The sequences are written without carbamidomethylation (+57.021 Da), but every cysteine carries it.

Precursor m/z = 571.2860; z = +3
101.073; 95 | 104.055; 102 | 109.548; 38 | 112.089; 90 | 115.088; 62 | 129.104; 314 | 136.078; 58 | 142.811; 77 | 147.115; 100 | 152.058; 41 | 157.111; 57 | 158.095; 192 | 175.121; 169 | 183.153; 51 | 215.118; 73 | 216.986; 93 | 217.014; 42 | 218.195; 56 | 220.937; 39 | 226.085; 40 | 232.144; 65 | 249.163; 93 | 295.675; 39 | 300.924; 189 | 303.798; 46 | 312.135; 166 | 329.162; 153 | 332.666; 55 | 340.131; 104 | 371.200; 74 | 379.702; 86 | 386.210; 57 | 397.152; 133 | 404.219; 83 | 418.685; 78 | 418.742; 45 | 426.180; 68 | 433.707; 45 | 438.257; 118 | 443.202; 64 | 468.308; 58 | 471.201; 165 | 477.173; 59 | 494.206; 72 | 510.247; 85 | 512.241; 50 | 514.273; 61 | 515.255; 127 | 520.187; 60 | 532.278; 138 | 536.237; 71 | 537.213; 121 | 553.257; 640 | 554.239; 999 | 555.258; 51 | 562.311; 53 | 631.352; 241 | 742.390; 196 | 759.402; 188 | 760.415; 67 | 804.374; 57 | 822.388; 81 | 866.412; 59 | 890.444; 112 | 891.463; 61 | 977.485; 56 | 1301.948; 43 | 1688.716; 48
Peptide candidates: {"IKQM[Oxidation]M[Oxidation]ASMQVQQEK": "near certain, 99%"}
Chemical formula: C69H122N20O24S3
Error: +15.1 ppm
Explained intensity: 28%
Bonds covered: 8 of 13
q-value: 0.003
Neutral mass: 1710.836 Da
Assigned peaks:
  101.073 imm(Q)
  104.055 imm(M)
  129.104 y1-H2O
  147.115 y1
  332.666 b5++
  371.200 y6-H2O++
  386.210 y3-H2O
  404.219 y3
  514.273 y4-H2O
  515.255 y4-NH3
  532.278 y4
  631.352 y5
  742.390 y6-NH3
  759.402 y6
  804.374 b7-H2O
  822.388 b7
  890.444 y7
  977.485 y8

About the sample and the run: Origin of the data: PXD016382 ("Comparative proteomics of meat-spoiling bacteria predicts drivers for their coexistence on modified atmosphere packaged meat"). Recorded for this sample: material: bacterial cells; medium: meat simulation medium; time: exponential growth phase. Protein digestion was performed with trypsin. For these measurements the instrument was Q Exactive HF-X and fragmentation was done by HCD.